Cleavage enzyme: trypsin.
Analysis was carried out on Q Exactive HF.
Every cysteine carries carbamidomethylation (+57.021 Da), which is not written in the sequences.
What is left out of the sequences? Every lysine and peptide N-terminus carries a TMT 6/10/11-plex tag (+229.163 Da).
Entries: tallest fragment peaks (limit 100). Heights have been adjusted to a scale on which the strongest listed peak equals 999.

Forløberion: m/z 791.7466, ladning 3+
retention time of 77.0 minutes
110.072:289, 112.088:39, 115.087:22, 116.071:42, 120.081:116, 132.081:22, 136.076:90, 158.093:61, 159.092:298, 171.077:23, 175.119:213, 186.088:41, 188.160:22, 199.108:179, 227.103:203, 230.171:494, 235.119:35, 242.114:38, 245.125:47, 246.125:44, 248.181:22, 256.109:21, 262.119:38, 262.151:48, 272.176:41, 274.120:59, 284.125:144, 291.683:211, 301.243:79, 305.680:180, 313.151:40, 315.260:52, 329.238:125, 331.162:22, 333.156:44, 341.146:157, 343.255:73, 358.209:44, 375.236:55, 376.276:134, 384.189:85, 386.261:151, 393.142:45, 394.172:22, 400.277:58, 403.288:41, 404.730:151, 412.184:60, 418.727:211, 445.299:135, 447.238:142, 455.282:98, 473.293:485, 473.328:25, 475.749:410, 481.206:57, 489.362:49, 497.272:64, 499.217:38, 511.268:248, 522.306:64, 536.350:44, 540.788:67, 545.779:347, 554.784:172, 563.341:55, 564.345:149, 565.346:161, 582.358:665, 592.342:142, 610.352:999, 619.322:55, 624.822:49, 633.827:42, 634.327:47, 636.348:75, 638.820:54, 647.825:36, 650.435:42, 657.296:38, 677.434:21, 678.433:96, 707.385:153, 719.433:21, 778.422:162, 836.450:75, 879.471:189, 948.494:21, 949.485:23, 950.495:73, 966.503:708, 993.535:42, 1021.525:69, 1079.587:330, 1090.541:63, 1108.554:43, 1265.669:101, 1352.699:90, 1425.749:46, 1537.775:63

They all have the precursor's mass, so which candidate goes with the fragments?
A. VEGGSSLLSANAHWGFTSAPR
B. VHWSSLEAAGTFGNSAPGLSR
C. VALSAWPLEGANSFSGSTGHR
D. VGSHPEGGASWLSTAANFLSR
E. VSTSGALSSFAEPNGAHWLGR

D, VGSHPEGGASWLSTAANFLSR.

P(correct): 99%
Explained peaks:
| m/z | ion |
|---|---|
| 610.352 | b4 |
| 966.503 | y9 |
| 582.358 | a4 |
| 230.171 | intact tag |
| 473.293 | b3 |
| 475.749 | b8^2 |
| 545.779 | b10-H2O^2 |
| 1079.587 | y10 |
| 159.092 | imm(W) |
| 110.072 | imm(H) |
| 511.268 | b9^2 |
| 175.119 | y1 |
| 418.727 | b6^2 |
| 227.103 | internal PE |
| 879.471 | y8 |
| 305.680 | b4^2 |
| 199.108 | internal PE-CO |
| 554.784 | b10^2 |
| 778.422 | y7 |
| 341.146 | internal PEGG |
| 707.385 | y6 |
| 386.261 | b2 |
| 284.125 | internal PEG |
| 592.342 | b4-H2O |
| 447.238 | b7^2 |
| 445.299 | a3 |
| 329.238 | b1 |
| 120.081 | imm(F) |
| 1265.669 | y11 |
| 455.282 | b3-H2O |
| 1352.699 | y12 |
| 301.243 | a1 |
| 636.348 | y5 |
| 836.450 | b6 |
| 950.495 | b8 |
| 1021.525 | b9 |
| 522.306 | y4 |
| 1537.775 | y15 |
| 1090.541 | b10-H2O |
| 158.093 | y1-NH3 |
| 412.184 | internal PEGGA |
| 274.120 | internal SW |
| 619.322 | y5-NH3 |
| 375.236 | y3 |
| 638.820 | b11-H2O^2 |
| 624.822 | y11-NH3^2 |
| 262.151 | y2 |
| 245.125 | y2-NH3 |
| 333.156 | internal ANF |
| 358.209 | y3-NH3 |
| 246.125 | internal SW-CO |
| 1108.554 | b10 |
| 993.535 | a9 |
| 186.088 | internal AN |
| 112.088 | imm(R-NH3) |
| 499.217 | internal PEGGAS |
| 262.119 | internal NF |
| 647.825 | b11^2 |
| 235.119 | internal HP |
| 949.485 | y9-NH3 |
| 331.162 | internal STAA |
| 948.494 | y9-H2O |
| 256.109 | internal SW-H2O |